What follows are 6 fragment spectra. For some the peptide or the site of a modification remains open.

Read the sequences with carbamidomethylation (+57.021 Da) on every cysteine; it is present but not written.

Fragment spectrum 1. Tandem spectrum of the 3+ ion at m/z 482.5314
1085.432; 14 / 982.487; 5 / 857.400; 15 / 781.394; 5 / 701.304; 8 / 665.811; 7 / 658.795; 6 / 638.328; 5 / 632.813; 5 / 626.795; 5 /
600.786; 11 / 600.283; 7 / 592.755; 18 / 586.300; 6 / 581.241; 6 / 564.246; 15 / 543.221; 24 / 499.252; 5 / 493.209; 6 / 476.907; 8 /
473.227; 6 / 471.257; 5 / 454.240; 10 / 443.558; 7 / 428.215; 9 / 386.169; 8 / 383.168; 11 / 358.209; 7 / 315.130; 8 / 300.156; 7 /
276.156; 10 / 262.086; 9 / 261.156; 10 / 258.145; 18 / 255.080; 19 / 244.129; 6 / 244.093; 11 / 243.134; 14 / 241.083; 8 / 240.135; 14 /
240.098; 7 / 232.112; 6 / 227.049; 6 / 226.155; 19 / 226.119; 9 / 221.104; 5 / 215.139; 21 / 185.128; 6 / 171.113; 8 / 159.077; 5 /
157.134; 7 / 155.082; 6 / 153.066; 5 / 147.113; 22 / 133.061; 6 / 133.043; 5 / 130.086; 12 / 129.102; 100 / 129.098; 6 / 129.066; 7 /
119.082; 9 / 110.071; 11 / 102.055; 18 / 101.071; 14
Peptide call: unknown
Measured neutral mass: 1444.572 Da

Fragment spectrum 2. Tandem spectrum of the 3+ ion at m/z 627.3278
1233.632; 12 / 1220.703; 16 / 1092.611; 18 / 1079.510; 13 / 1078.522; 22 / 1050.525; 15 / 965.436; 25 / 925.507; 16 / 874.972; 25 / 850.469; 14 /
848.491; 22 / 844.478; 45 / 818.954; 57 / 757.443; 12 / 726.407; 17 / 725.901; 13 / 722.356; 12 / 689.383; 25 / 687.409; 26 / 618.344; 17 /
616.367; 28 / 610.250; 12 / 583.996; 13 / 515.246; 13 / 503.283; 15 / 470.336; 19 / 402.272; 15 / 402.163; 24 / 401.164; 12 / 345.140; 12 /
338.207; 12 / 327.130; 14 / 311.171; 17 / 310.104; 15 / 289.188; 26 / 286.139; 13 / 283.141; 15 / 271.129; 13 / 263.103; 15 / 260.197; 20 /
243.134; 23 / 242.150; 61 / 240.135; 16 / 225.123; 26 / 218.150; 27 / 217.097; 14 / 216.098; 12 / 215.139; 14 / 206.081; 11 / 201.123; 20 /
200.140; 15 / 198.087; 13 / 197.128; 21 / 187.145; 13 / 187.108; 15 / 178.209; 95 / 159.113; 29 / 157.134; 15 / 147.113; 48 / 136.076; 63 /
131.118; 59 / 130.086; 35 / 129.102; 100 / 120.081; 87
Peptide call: not identified
Measured neutral mass: 1878.962 Da

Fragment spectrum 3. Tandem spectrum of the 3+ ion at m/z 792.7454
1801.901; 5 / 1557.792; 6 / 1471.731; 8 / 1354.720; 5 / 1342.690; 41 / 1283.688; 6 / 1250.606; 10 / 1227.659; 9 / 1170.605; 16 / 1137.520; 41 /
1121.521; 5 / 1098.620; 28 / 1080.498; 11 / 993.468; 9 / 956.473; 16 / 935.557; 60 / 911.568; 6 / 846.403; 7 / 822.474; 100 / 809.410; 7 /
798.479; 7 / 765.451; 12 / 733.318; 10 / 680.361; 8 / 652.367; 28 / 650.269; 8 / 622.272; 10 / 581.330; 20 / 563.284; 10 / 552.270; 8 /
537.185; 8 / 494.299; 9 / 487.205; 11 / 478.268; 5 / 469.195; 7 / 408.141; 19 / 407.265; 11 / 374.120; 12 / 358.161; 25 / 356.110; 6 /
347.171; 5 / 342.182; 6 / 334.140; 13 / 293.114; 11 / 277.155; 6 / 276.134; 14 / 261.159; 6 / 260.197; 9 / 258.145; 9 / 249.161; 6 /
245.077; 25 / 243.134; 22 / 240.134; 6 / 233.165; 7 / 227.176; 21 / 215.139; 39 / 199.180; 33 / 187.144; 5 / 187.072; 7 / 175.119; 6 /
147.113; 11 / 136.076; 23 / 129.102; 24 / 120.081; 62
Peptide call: [Acetyl]-YSIGKSLLEDEYIGIASSFLK as its M+1 isotope (0.90)
Intensity explained: 72% | Measured neutral mass: 2375.214 Da (M+1 peak)
Annotation: 147.113 is y1, 260.197 is y2, 407.265 is y3, 494.299 is y4, 581.330 is y5, 652.367 is y6, 765.451 is y7, 822.474 is y8, 935.557 is y9, 1098.620 is y10, 1227.659 is y11, 1342.690 is y12, 1471.731 is y13, 293.114 is b2, 129.102 is y1-H2O, 199.180 is int LL-CO, 215.139 is int LE-CO, 227.176 is int LL, 233.165 is int FL-CO, 240.134 is int SIG-H2O, 243.134 is int LE, 245.077 is int ED, 249.161 is int YI-CO, 258.145 is int SIG, 261.159 is int FL, 277.155 is int YI, 356.110 is int EDE-H2O, 358.161 is int LED, 374.120 is int EDE, 408.141 is int DEY, 487.205 is int LEDE, 537.185 is int EDEY, 120.081 is imm F, 136.076 is imm Y

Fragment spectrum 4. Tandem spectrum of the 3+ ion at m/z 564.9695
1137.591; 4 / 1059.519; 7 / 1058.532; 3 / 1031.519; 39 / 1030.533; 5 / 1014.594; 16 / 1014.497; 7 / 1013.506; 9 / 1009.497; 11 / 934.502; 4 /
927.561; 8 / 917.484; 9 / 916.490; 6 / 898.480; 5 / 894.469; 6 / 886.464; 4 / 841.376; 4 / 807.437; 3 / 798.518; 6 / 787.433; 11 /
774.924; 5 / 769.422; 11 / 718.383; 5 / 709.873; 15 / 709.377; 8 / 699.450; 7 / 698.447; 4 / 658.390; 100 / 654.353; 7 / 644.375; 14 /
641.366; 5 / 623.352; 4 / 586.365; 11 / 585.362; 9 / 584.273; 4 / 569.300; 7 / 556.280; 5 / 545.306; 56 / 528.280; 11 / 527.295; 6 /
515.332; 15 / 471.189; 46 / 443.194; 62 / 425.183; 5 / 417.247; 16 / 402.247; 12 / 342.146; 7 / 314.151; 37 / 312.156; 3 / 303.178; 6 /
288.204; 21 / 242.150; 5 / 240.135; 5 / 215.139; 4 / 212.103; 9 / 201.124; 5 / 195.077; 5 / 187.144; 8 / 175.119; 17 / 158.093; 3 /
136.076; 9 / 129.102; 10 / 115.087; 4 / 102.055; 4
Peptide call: [Acetyl]-TLQGIKDSYELVQR as its M+1 isotope (0.99)
Intensity explained: 19% | Measured neutral mass: 1691.887 Da (M+1 peak)
Annotation: 175.119 is y1, 303.178 is y2, 402.247 is y3, 515.332 is y4, 644.375 is y5, 807.437 is y6, 894.469 is y7, 1009.497 is y8, 1137.591 is y9, 569.300 is y9^2, 654.353 is y11^2, 718.383 is y12^2, 774.924 is y13^2, 158.093 is y1-NH3, 709.377 is y12-H2O^2, 709.873 is y12-NH3^2, 102.055 is imm E, 136.076 is imm Y

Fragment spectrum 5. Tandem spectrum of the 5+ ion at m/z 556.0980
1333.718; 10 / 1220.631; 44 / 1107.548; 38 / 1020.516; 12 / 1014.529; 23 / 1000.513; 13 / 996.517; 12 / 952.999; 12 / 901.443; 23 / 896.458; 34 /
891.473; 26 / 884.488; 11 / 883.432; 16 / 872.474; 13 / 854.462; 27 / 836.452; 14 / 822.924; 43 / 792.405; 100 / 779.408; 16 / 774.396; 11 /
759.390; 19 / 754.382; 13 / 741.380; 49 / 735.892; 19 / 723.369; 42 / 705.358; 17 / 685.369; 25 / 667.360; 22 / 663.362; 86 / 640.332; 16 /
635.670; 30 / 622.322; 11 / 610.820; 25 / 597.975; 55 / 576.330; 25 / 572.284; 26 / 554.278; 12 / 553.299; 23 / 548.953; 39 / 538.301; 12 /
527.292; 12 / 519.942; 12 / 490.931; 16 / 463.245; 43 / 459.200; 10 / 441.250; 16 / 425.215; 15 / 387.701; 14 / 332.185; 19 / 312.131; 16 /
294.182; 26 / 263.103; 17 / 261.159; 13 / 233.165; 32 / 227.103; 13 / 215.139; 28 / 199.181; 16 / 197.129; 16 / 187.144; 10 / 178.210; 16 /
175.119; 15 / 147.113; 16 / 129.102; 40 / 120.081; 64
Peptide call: ELAKESTILFSSHILSEVESICKR (0.99)
Intensity explained: 71% | Measured neutral mass: 2775.454 Da
Annotation: 175.119 is y1, 463.245 is y3, 576.330 is y4, 663.362 is y5, 332.185 is y5^2, 792.405 is y6, 891.473 is y7, 1020.516 is y8, 1107.548 is y9, 554.278 is y9^2, 1220.631 is y10, 610.820 is y10^2, 1333.718 is y11, 667.360 is y11^2, 735.892 is y12^2, 490.931 is y12^3, 779.408 is y13^2, 519.942 is y13^3, 822.924 is y14^2, 548.953 is y14^3, 896.458 is y15^2, 597.975 is y15^3, 952.999 is y16^2, 635.670 is y16^3, 759.390 is b7, 872.474 is b8, 774.396 is y6-H2O, 387.701 is y6-H2O^2, 553.299 is b5-H2O, 640.332 is b6-H2O, 741.380 is b7-H2O, 854.462 is b8-H2O, 215.139 is a2, 233.165 is int LF-CO, 261.159 is int LF, 312.131 is int SSH, 425.215 is int SSHI, 459.200 is int FSSH, 120.081 is imm F

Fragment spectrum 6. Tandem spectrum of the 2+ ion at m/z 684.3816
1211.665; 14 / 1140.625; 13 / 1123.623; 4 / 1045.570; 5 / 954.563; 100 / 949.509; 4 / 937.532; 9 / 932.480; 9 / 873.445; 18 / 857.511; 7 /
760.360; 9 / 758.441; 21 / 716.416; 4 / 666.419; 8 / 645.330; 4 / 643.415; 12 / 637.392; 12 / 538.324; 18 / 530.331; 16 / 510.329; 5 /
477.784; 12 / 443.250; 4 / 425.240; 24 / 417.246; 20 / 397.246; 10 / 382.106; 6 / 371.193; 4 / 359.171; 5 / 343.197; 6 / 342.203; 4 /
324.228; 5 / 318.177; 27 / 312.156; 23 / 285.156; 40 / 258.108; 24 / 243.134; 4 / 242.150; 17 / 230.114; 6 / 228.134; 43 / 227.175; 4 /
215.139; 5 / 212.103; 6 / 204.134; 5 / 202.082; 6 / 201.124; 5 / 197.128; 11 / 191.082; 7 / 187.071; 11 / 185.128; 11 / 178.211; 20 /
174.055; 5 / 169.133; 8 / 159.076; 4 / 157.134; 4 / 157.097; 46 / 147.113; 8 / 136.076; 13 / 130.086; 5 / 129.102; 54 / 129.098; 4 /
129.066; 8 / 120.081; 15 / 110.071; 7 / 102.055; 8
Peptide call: [Acetyl]-LAGEPVDILVNGK as its M+1 isotope (0.99)
Intensity explained: 51% | Measured neutral mass: 1366.749 Da (M+1 peak)
Annotation: 147.113 is y1, 204.134 is y2, 318.177 is y3, 417.246 is y4, 530.331 is y5, 643.415 is y6, 758.441 is y7, 857.511 is y8, 954.563 is y9, 477.784 is y9^2, 1140.625 is y11, 1211.665 is y12, 129.102 is y1-H2O, 130.086 is y1-NH3, 937.532 is y9-NH3, 258.108 is int AGE, 312.156 is int PVD, 342.203 is int DIL, 425.240 is int PVDI, 538.324 is int PVDIL, 637.392 is int PVDILV, 102.055 is imm E

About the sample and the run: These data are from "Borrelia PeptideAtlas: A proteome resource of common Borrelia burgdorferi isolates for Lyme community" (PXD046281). The sample was prepared from Borreliella burgdorferi. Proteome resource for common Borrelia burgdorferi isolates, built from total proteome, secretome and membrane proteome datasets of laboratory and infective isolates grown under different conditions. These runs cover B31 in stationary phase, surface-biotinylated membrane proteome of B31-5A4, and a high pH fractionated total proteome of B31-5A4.